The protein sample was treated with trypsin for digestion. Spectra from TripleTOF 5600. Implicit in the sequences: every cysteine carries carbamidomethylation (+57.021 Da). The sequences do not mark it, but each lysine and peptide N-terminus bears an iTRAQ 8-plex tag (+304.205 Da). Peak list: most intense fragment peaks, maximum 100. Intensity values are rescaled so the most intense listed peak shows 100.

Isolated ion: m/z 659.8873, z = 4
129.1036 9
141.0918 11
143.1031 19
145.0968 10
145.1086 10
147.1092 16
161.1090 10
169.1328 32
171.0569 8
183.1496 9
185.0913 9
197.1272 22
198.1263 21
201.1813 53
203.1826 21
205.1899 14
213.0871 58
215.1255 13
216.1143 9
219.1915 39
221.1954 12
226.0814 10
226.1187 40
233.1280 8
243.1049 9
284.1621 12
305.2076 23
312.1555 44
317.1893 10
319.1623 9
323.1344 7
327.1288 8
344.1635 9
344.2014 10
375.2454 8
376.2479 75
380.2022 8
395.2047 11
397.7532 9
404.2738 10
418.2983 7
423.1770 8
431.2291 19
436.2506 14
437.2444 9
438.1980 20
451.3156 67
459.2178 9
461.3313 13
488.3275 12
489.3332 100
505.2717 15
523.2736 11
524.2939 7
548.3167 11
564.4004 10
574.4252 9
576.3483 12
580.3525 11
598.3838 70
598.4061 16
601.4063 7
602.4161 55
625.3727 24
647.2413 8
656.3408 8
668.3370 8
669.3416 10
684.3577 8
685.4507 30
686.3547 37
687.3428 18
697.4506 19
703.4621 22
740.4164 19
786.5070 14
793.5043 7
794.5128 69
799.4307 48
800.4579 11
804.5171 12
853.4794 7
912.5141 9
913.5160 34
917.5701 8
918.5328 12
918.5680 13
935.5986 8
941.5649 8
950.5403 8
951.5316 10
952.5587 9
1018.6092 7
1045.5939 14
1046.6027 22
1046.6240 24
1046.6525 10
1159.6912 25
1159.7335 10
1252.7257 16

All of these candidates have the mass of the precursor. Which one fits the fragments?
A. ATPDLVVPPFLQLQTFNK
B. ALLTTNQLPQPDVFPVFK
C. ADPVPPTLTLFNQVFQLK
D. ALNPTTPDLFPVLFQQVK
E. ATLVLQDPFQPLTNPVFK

B, i.e. ALLTTNQLPQPDVFPVFK.

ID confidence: very high, 99%
Peak identities:
451.3156 → y1
598.3838 → y2
697.4506 → y3
794.5128 → y4
397.7532 → y4^2
941.5649 → y5
1252.7257 → y8
376.2479 → b1
489.3332 → b2
602.4161 → b3
703.4621 → b4
804.5171 → b5
918.5680 → b6
1046.6240 → b7
1159.6912 → b8
685.4507 → b4-18
786.5070 → b5-18
461.3313 → a2
574.4252 → a3
1018.6092 → a7
312.1555 → internal PDV
436.2506 → internal LPQP
438.1980 → internal PQPD